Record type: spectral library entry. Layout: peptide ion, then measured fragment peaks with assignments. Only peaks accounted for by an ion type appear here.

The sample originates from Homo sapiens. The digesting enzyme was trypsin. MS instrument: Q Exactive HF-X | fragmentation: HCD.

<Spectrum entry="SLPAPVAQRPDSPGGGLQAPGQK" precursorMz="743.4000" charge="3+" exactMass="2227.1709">
<ions>
<peak m_z="173.128" int="61" annotation="a2"/>
<peak m_z="201.123" int="27" annotation="b2"/>
<peak m_z="226.119" int="6" annotation="internal-APG"/>
<peak m_z="283.140" int="6" annotation="internal-PGQ"/>
<peak m_z="298.176" int="8" annotation="b3"/>
<peak m_z="429.245" int="40" annotation="y4"/>
<peak m_z="500.280" int="9" annotation="y5"/>
<peak m_z="628.339" int="7" annotation="y6"/>
<peak m_z="676.690" int="11" annotation="y21(3+)"/>
<peak m_z="796.907" int="6" annotation="y16(2+)"/>
<peak m_z="797.409" int="6" annotation="y16(2+) M+1"/>
<peak m_z="832.426" int="44" annotation="y17(2+)"/>
<peak m_z="881.965" int="16" annotation="y18(2+)"/>
<peak m_z="912.497" int="5" annotation="y10"/>
<peak m_z="930.489" int="100" annotation="y19(2+)"/>
<peak m_z="966.006" int="17" annotation="y20(2+)"/>
<peak m_z="1014.536" int="35" annotation="y21(2+)"/>
<peak m_z="1096.565" int="9" annotation="y12"/>
</ions>
</Spectrum>
Match probability: 99%

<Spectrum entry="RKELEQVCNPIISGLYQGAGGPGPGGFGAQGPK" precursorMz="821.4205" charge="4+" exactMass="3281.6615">
<ions>
<peak m_z="228.134" int="10" annotation="internal-QV"/>
<peak m_z="243.106" int="6" annotation="internal-GAGG"/>
<peak m_z="244.163" int="9" annotation="y2"/>
<peak m_z="258.143" int="6" annotation="internal-KE"/>
<peak m_z="269.122" int="8" annotation="internal-GGPG"/>
<peak m_z="292.129" int="14" annotation="internal-YQ"/>
<peak m_z="301.186" int="17" annotation="y3"/>
<peak m_z="366.174" int="6" annotation="internal-PGPGG"/>
<peak m_z="429.242" int="6" annotation="y4"/>
<peak m_z="458.237" int="54" annotation="y10(2+)"/>
<peak m_z="486.745" int="11" annotation="y11(2+)"/>
<peak m_z="535.274" int="100" annotation="y12(2+)"/>
<peak m_z="542.264" int="8" annotation="b9-17(2+)"/>
<peak m_z="550.779" int="20" annotation="b9(2+)"/>
<peak m_z="557.304" int="22" annotation="y6"/>
<peak m_z="563.785" int="31" annotation="y13(2+)"/>
<peak m_z="590.791" int="6" annotation="b10-17(2+)"/>
<peak m_z="592.297" int="10" annotation="y14(2+)"/>
<peak m_z="599.307" int="19" annotation="b10(2+)"/>
<peak m_z="647.325" int="7" annotation="b11-17(2+)"/>
<peak m_z="655.849" int="22" annotation="b11(2+)"/>
<peak m_z="656.347" int="25" annotation="b11(2+) M+1"/>
<peak m_z="677.020" int="9" annotation="b18(3+)"/>
<peak m_z="677.353" int="13" annotation="b18(3+) M+1"/>
<peak m_z="704.378" int="13" annotation="y7"/>
<peak m_z="712.389" int="19" annotation="b12(2+)"/>
<peak m_z="755.896" int="6" annotation="b13(2+)"/>
<peak m_z="761.391" int="23" annotation="y8"/>
<peak m_z="775.409" int="12" annotation="b14-18(2+)"/>
<peak m_z="784.417" int="32" annotation="b6"/>
<peak m_z="818.409" int="24" annotation="y9"/>
<peak m_z="840.954" int="29" annotation="b15(2+)"/>
<peak m_z="915.466" int="63" annotation="y10"/>
<peak m_z="921.438" int="8" annotation="y21-18(2+)"/>
<peak m_z="922.481" int="14" annotation="b16(2+)"/>
<peak m_z="972.490" int="31" annotation="y11"/>
<peak m_z="977.989" int="10" annotation="b17-17(2+)"/>
<peak m_z="986.523" int="15" annotation="b8"/>
<peak m_z="1015.017" int="8" annotation="b18(2+)"/>
<peak m_z="1015.527" int="11" annotation="b18(2+) M+1"/>
<peak m_z="1050.529" int="7" annotation="b19(2+)"/>
<peak m_z="1069.541" int="61" annotation="y12"/>
<peak m_z="1083.526" int="8" annotation="b9-17"/>
<peak m_z="1100.555" int="22" annotation="b9"/>
<peak m_z="1107.563" int="17" annotation="b21(2+)"/>
<peak m_z="1126.570" int="14" annotation="y13"/>
<peak m_z="1183.583" int="28" annotation="y14"/>
<peak m_z="1310.665" int="8" annotation="b11"/>
<peak m_z="1311.647" int="20" annotation="y16"/>
</ions>
</Spectrum>
Match probability: 99%